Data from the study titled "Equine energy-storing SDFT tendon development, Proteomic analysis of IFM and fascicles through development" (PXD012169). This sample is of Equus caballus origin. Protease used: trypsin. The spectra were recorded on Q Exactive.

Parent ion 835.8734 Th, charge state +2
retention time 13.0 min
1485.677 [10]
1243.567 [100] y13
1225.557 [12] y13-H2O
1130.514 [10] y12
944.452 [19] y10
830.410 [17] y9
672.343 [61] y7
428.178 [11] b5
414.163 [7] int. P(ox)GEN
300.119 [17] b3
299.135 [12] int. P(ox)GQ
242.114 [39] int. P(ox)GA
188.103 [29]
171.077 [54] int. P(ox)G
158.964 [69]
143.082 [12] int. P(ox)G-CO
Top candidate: GEP(ox)GAP(ox)GENGTP(ox)GQAGAR
Estimated confidence: 35%
Other possibilities: none
Measured neutral mass: 1669.732 Da